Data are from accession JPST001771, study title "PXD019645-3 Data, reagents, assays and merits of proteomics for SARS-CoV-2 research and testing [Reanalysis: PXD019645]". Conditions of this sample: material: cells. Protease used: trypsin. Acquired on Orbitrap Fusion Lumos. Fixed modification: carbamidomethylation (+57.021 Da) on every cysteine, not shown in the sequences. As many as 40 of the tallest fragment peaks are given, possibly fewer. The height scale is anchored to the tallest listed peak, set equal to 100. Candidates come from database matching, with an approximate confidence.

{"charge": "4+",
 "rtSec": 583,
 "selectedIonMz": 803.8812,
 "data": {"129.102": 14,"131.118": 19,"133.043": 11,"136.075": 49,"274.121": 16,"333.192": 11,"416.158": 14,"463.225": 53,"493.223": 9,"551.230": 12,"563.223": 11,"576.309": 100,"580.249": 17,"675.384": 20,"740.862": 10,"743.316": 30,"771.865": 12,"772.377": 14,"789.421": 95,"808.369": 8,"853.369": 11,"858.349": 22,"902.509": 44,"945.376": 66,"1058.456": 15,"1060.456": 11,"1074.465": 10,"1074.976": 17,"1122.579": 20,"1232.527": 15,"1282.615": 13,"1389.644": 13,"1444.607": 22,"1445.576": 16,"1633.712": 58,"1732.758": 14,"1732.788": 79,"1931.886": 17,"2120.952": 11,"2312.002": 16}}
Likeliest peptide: KKPSTDEQTSSAEEDVPTCGYLNVLSNSR
Estimated probability: 90%
Alternative assignments: none in contention
Modified residues: only the fixed ones | Calculated mass: 3211.4939 Da | Precursor error: +0.6 ppm | Share of listed intensity explained: 62% | Stretches of unproven order: P3-E13, E14-D15, P17-T18, S26-R29
Fragment ions: y4 463.23, y5 576.31, y6 675.38, y7 789.42, y8 902.51, y10 1122.58, y11 1282.62, y13^2 740.86, b2^2 129.10, b13 1389.64, b15 1633.71, b16 1732.79, b20^2 1074.47, b15-H2O^2 808.37, internal PTCG 416.16, immonium C(cam) 133.04, immonium Y 136.08, b20^2 M+1 1074.98